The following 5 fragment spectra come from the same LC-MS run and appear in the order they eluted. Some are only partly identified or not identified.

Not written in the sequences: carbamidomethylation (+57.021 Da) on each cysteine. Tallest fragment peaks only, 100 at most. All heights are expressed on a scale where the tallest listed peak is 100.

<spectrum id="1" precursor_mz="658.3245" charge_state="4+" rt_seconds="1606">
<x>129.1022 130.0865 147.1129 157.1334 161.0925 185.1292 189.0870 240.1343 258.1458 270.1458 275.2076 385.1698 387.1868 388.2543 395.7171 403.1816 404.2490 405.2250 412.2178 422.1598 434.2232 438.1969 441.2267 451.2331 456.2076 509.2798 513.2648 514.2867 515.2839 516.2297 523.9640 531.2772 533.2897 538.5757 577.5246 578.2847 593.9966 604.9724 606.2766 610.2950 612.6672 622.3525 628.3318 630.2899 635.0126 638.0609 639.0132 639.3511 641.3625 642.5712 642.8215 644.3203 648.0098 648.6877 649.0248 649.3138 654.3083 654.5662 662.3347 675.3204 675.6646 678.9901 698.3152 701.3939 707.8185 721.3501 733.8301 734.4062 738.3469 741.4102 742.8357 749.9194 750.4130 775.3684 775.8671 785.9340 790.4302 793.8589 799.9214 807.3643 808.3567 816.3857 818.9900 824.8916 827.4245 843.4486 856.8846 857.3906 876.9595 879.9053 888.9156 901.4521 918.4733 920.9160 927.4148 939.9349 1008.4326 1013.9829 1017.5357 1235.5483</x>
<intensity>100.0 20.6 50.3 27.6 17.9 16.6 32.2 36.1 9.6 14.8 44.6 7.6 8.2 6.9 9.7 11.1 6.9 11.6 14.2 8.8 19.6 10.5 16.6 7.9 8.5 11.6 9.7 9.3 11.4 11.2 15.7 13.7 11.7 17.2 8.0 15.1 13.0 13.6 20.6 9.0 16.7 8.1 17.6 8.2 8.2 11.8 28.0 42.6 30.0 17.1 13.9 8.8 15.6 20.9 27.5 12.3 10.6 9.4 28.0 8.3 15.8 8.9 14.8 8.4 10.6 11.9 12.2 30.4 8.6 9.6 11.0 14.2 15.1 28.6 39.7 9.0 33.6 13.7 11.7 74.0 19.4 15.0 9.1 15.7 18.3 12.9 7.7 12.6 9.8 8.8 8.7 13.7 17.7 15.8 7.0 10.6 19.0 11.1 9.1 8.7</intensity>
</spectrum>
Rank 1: ALM[Oxidation]HHPDRHSGASAEVQKEEEKK
Est. probability: 99%
Elemental formula: C109H176N36O38S | Precursor mass error: +0.8 ppm | Bonds covered: 13 of 22 | Organism: Homo sapiens | Order not shown by the fragments: A1-L2, M3-H4, P6-D7, R8-A14
Interpreted peaks:
mz,ion
129.1022,y1-H2O
130.0865,y1-NH3
147.1129,y1
157.1334,a2
185.1292,b2
258.1458,y4-H2O++
275.2076,y2
387.1868,internal-KEE
395.7171,y6++
404.2490,y3
405.2250,b4-CH4SO
422.1598,internal-M[Oxidation]HH
451.2331,y7-NH3++
509.2798,y8++
515.2839,y4-H2O
516.2297,internal-KEEE
533.2897,y4
538.5757,b15+++
578.2847,a5
604.9724,y16+++
606.2766,b5
644.3203,y5-H2O
662.3347,y5
675.6646,y18+++
698.3152,b13-H2O++
721.3501,y19+++
733.8301,b14-H2O++
742.8357,b14++
790.4302,y6
807.3643,b15++
856.8846,b16++
857.3906,b16++ M+1
901.4521,y7-NH3
918.4733,y7
920.9160,b17++
1017.5357,y8

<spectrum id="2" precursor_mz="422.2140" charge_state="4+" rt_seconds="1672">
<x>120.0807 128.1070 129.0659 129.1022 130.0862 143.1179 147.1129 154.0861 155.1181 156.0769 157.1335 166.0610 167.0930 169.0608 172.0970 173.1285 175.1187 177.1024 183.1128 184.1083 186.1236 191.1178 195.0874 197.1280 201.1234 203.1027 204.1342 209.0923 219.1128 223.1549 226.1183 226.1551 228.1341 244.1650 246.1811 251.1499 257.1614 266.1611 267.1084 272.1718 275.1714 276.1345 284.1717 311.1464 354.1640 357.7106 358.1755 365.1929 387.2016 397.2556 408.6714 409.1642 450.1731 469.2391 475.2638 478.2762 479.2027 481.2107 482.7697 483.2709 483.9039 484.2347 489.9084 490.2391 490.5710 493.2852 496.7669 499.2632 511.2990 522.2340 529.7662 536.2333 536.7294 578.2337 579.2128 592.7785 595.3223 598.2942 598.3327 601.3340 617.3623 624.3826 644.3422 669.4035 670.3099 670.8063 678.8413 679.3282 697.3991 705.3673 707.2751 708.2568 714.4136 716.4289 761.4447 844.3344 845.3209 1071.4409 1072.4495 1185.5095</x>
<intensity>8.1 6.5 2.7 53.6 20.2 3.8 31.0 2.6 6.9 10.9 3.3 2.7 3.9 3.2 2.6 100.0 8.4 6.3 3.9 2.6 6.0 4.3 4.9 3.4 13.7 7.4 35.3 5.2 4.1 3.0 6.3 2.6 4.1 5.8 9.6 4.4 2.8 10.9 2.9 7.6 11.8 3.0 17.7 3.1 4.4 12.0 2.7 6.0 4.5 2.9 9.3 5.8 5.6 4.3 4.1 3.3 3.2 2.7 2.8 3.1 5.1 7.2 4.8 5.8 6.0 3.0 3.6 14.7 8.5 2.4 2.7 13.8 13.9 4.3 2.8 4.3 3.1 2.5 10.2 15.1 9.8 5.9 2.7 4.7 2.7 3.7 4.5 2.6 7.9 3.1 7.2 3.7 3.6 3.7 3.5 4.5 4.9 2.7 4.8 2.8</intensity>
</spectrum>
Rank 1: TVQ[Deamidated]GSGHQEHINIHK
Est. probability: 75%
Other contenders: TVQGSGHQ[Deamidated]EHINIHK [20%]
Organism: Homo sapiens
Interpreted peaks for the first candidate:
mz,ion
129.1022,y1-H2O
130.0862,y1-NH3
147.1129,y1
173.1285,a2
183.1128,b2-H2O
201.1234,b2
266.1611,y2-H2O
284.1717,y2
365.1929,internal-HIN
397.2556,y3
478.2762,internal-HINI
493.2852,y4-H2O
511.2990,y4
624.3826,y5
678.8413,y12++
761.4447,y6

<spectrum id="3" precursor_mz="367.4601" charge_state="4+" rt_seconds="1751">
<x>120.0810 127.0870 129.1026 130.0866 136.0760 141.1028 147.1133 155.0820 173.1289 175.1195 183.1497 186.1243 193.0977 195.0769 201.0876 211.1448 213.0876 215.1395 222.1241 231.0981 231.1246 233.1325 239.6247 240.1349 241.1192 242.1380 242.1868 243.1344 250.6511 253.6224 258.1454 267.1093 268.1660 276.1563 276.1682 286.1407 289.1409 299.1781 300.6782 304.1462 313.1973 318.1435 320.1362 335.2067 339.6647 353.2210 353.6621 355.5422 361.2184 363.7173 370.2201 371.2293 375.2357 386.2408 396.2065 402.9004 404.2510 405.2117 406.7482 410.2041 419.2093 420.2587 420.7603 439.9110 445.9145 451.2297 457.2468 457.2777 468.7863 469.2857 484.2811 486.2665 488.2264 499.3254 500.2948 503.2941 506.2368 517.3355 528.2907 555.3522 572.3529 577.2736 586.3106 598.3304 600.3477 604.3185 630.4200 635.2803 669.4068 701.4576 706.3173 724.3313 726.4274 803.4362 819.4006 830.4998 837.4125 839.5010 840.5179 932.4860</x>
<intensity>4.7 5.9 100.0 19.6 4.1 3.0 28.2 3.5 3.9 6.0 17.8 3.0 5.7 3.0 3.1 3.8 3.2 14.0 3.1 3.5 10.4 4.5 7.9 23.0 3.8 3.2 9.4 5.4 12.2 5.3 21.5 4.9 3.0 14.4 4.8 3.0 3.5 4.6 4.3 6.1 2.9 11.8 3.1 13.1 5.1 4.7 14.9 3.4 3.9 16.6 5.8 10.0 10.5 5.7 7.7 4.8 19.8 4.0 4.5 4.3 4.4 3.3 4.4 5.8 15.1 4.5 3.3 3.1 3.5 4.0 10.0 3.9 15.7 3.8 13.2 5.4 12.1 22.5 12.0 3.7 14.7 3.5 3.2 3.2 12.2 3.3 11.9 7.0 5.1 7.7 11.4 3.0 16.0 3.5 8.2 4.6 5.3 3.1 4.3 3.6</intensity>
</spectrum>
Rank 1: LEEKHEALLKEK
Est. probability: 99%
Elemental formula: C65H111N17O21 | Precursor mass error: -1.9 ppm | Bonds covered: 9 of 11 | Organism: Homo sapiens | Order not shown by the fragments: L1-E2, E3-K4
Interpreted peaks:
mz,ion
129.1026,y1-H2O
130.0866,y1-NH3
147.1133,y1
215.1395,a2
243.1344,b2
258.1454,y2-H2O
276.1563,y2
353.2210,internal-LKE-H2O
371.2293,internal-LKE
386.2408,y3-H2O
404.2510,y3
406.7482,y7-H2O++
410.2041,b7-H2O++
419.2093,b7++
451.2297,internal-HEAL
484.2811,y8++
499.3254,y4-H2O
517.3355,y4
630.4200,y5
701.4576,y6
819.4006,b7-H2O
830.4998,y7
837.4125,b7
932.4860,b8-H2O

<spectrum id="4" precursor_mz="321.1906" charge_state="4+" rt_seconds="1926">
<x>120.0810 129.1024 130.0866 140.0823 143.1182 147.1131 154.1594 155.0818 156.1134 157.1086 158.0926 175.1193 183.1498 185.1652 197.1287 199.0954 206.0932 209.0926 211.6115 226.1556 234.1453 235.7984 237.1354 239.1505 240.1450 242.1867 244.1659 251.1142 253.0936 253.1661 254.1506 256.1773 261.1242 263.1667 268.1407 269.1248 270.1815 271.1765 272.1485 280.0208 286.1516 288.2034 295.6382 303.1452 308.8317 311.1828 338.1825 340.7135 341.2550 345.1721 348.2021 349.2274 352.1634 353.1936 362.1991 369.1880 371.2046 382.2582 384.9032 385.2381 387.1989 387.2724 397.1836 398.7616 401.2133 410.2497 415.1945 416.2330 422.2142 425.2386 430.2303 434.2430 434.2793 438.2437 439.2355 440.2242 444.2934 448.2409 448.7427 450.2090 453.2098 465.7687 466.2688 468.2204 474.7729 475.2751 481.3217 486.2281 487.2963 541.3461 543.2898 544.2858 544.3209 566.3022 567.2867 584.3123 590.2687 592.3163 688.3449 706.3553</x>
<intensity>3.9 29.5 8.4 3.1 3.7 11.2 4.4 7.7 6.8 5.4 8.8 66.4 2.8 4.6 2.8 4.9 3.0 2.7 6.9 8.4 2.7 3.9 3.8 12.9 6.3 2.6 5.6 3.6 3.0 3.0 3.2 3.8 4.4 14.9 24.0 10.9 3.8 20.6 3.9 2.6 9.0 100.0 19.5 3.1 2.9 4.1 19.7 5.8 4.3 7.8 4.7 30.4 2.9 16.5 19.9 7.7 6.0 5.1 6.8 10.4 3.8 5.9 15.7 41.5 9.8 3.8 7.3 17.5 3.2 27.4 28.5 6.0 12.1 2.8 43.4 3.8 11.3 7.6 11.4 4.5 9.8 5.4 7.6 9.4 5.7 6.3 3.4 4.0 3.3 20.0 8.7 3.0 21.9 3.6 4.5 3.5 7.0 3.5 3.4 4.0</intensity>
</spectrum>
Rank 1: EREAVRPGVLR
Est. probability: 99%
Elemental formula: C54H96N20O16 | Precursor mass error: +1.5 ppm | Bonds covered: 10 of 10 | Organism: Homo sapiens | Order not shown by the fragments: none
Interpreted peaks:
mz,ion
155.0818,internal-PG
157.1086,y1-H2O
158.0926,y1-NH3
175.1193,y1
199.0954,b3-H2O++
254.1506,internal-PGV
256.1773,internal-VR
268.1407,b2-H2O
269.1248,b2-NH3
270.1815,internal-GVL
271.1765,y5++
286.1516,b2
288.2034,y2
311.1828,internal-RPG
340.7135,y6-NH3++
349.2274,y6++
362.1991,b6-H2O++
371.2046,b6++
384.9032,y10+++
387.1989,a3
387.2724,y3
397.1836,b3-H2O
398.7616,y7++
410.2497,internal-VRPG
415.1945,b3
434.2793,y8++
439.2355,b8-H2O++
444.2934,y4
448.2409,b8++
468.2204,b4-H2O
486.2281,b4
541.3461,y5
567.2867,b5-H2O

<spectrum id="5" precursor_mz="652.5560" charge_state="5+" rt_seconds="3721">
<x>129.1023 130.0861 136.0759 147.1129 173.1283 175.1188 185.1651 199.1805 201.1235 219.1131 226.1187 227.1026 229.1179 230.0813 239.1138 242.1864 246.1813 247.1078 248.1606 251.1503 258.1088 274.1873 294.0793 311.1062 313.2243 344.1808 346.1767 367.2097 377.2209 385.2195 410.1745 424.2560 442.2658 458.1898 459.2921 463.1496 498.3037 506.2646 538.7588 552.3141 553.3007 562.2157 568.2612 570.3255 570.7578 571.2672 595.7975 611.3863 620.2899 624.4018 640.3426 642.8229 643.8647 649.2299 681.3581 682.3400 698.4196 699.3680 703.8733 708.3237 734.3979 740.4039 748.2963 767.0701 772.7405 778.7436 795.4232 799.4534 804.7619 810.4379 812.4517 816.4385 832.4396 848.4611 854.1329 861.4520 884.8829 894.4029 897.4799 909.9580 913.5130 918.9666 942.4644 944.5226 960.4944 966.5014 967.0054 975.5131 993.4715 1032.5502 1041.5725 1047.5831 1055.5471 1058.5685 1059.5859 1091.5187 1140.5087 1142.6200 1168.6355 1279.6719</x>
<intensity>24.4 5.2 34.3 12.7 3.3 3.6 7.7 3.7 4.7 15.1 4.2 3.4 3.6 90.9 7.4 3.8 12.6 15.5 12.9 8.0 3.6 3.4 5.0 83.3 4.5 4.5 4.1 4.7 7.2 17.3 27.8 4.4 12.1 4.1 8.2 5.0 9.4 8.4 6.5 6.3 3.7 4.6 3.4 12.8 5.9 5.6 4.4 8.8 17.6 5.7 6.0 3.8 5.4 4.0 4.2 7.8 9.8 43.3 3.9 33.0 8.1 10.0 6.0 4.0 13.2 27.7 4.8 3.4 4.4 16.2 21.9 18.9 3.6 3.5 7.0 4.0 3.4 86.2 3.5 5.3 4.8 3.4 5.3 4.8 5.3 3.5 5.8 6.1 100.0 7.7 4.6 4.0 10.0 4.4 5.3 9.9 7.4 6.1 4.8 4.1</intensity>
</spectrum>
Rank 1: KLAEQELLDSNERVQLLHTQNTSLIHTK
Est. probability: 99%
Elemental formula: C140H236N42O47 | Precursor mass error: +2.1 ppm | Bonds covered: 18 of 27 | Organism: Homo sapiens | Order not shown by the fragments: K1-L2, S10-L17, N21-T22
Interpreted peaks:
mz,ion
129.1023,y1-H2O
130.0861,y1-NH3
147.1129,y1
242.1864,b2
248.1606,y2
313.2243,b3
367.2097,y3-H2O
385.2195,y3
424.2560,b4-H2O
442.2658,b4
458.1898,internal-AEQE
498.3037,y4
552.3141,b5-H2O
553.3007,b5-NH3
570.3255,b5
611.3863,y5
640.3426,y11++
681.3581,b6-H2O
682.3400,b6-NH3
698.4196,y6
699.3680,b6
740.4039,y19+++
778.7436,y20+++
795.4232,b7-NH3
812.4517,b7
816.4385,y21+++
854.1329,y22+++
913.5130,y8
1041.5725,y9
1142.6200,y10
1279.6719,y11

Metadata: Sample organism: Homo sapiens. Enzyme used for proteolysis: trypsin. The method of fragmentation was HCD.